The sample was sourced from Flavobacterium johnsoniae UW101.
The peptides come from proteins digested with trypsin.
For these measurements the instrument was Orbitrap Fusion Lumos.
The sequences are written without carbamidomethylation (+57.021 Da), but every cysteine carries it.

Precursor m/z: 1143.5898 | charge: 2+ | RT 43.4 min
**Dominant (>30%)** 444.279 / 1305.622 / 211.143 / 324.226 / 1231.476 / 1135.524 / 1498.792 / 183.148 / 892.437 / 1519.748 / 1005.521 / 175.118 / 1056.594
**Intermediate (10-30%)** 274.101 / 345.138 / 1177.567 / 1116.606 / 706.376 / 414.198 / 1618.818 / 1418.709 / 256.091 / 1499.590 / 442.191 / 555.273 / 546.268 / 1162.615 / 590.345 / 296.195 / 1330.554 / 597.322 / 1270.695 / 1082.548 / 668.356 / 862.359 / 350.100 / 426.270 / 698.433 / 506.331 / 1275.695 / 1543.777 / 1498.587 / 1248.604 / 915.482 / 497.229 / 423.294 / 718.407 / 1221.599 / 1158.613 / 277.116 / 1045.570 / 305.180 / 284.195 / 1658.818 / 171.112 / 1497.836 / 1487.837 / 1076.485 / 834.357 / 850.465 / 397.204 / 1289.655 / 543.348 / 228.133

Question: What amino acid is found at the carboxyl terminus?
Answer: K = lysine.

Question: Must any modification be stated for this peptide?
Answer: Yes - dioxidation on M18.

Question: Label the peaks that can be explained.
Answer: 256.091 b3-H2O; 274.101 b3; 324.226 internal PII; 345.138 b4; 350.100 internal GEM[Dioxidation]; 397.204 internal DAPI; 414.198 a5; 423.294 internal PIIV; 426.270 y4-H2O; 442.191 b5; 444.279 y4; 543.348 y5; 555.273 b6; 668.356 b7; 706.376 y6; 850.465 b9-H2O; 892.437 y8; 1005.521 y9; 1177.567 y11; 1248.604 y12; 1305.622 y13; 1418.709 y14; 1519.748 y15; 1618.818 y16

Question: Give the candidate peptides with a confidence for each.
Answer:
  ASDAPIIVTIGAGDIGEM[Dioxidation]VPSIK: 0.90